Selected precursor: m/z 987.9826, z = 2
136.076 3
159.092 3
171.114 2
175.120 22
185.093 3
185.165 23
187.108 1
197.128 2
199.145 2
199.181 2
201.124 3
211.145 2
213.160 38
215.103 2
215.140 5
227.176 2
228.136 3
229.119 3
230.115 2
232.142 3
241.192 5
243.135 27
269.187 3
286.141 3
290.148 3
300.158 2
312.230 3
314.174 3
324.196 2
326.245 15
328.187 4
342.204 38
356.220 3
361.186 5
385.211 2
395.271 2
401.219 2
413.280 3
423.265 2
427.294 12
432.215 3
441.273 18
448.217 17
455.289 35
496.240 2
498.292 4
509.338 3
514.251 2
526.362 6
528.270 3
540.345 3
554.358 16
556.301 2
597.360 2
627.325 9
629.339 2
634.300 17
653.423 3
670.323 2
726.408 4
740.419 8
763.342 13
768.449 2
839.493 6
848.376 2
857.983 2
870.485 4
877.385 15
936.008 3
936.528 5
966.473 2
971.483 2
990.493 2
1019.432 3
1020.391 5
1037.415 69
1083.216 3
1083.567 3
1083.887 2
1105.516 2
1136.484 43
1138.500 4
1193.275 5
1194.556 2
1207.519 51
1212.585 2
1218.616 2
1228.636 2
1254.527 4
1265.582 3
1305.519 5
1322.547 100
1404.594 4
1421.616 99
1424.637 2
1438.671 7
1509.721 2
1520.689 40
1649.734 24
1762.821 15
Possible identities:
1) LVLEVVDAVC[Carbamidomethyl]NEWSADR - 0.99
Theoretical neutral mass: 1973.9517 Da
Backbone bonds with an ion: 15 of 16
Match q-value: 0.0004
Order not fixed by the main ion series: L1-V2
Assigned peaks:
* 175.120 = y1
* 290.148 = y2
* 361.186 = y3
* 448.217 = y4
* 634.300 = y5
* 763.342 = y6
* 877.385 = y7
* 1037.415 = y8
* 1136.484 = y9
* 1207.519 = y10
* 1322.547 = y11
* 1421.616 = y12
* 1520.689 = y13
* 1649.734 = y14
* 1762.821 = y15
* 213.160 = b2
* 326.245 = b3
* 455.289 = b4
* 554.358 = b5
* 653.423 = b6
* 768.449 = b7
* 839.493 = b8
* 1020.391 = y8-NH3
* 1305.519 = y11-NH3
* 1404.594 = y12-NH3
* 185.165 = a2
* 427.294 = a4
* 526.362 = a5
* 171.114 = internal AV
* 187.108 = internal VD-CO
* 199.145 = internal VV
* 201.124 = internal EV-CO
* 215.103 = internal VD
* 215.140 = internal LE-CO
* 229.119 = internal EV
* 243.135 = internal LE
* 286.141 = internal VDA
* 314.174 = internal VVD
* 324.196 = internal VLE-H2O
* 328.187 = internal EVV
* 342.204 = internal VLE
* 385.211 = internal VVDA
* 441.273 = internal VLEV
* 159.092 = imm W

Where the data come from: Organism of origin: Enterobacter cloacae. Conditions of this sample: strain: ATCC 23355; material: cell lysate; extract: streptavidin enrichment of click-labelled proteins. Protease for the digest: trypsin. The mass spectrometer used for acquisition was Q Exactive Plus. Note that fragments of known charge are reported as if singly charged.